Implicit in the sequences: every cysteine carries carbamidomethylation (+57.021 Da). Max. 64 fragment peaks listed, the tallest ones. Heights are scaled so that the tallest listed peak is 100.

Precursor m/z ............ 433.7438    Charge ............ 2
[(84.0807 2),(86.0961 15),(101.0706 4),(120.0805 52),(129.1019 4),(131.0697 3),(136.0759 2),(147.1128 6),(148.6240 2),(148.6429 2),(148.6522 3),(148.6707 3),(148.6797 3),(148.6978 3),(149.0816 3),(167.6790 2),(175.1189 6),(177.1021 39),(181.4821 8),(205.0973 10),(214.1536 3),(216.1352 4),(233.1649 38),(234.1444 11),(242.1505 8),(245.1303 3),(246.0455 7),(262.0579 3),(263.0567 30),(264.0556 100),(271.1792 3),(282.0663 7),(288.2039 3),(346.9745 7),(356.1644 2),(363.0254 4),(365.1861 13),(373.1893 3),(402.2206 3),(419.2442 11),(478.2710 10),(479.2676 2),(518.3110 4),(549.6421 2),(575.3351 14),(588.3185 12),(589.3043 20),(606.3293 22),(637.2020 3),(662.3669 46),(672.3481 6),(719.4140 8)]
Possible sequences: {"FIQLMSK": "secure"}
Modified residues: none
Chemical formula: C40H67N9O10S
Mass error: -0.1 ppm
Intensity explained: 38%
Bonds covered: 6 of 6
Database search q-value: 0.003
Termini: one end was not made by the enzyme
Fragment ions:
mz,ion
147.1128,y1
234.1444,y2
365.1861,y3
478.2710,y4
606.3293,y5
719.4140,y6
129.1019,y1-H2O
216.1352,y2-H2O
588.3185,y5-H2O
589.3043,y5-NH3
233.1649,a2
373.1893,internal QLM
84.0807,Imm-K-NH3
86.0961,Imm-L/I
101.0706,Imm-Q
120.0805,Imm-F

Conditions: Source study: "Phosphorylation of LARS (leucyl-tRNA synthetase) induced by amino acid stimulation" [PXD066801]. The origin of the sample is Homo sapiens. The study asks which post-translational modifications leucyl-tRNA synthetase (LARS) acquires when cells are stimulated with amino acids, linked to its lysosomal, mTORC1-activating role. FLAG-tagged LARS expressed in HEK293T cells was affinity-purified after 24 h amino acid starvation or after 1 h amino acid restimulation, and the LARS gel band was analysed for phosphorylation. Conditions of this sample: strain: HEK293T; material: cells; genotype: overexpression of FLAG-tagged LARS; extract: anti-FLAG affinity purification, in-gel digest of LARS band. Digestion of the proteins employed trypsin. Mass spectrometer: Orbitrap Eclipse.